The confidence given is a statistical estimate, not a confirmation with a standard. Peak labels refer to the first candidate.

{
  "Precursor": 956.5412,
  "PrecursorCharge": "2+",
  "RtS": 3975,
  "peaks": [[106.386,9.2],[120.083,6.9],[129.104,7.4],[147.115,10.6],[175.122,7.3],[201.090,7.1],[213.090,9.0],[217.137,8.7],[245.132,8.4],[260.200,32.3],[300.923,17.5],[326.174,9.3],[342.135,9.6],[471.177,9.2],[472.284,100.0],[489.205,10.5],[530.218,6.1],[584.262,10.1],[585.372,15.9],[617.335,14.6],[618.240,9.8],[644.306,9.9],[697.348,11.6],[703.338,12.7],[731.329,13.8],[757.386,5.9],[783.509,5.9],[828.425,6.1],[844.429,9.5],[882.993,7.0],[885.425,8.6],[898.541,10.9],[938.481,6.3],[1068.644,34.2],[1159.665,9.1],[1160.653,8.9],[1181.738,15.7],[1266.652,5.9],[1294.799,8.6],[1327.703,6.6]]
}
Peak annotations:
y1	147.12
y2	260.20
y4	472.28
y5	585.37
y7	783.51
y8	898.54
y10	1068.64
y11	1181.74
y12	1294.80
y16++	882.99
b2	245.13
b4	489.21
b5	618.24
b6	731.33
b7	844.43
b12	1327.70
y1-H2O	129.10
a2	217.14
a6	703.34
PD internal	213.09
IPD internal	326.17
PED internal	342.14
PEDE internal	471.18
PEDEL internal	584.26
PEDELL internal	697.35
imm. F	120.08
Matches:
#1 FPEDELLGIDVVIPDIK	highly likely
Modifications: none
Formula: C89H142N18O28
Intensity explained: 76%
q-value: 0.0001
Taxon: Brochothrix thermosphacta
Order not shown by the fragments: E3-D4, G8-I9, P14-D15

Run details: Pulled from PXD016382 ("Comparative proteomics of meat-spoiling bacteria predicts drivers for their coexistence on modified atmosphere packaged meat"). Experimental condition: material: bacterial cells; medium: meat simulation medium; time: exponential growth phase. The protease used was trypsin. Spectra were recorded on Q Exactive HF-X using HCD fragmentation.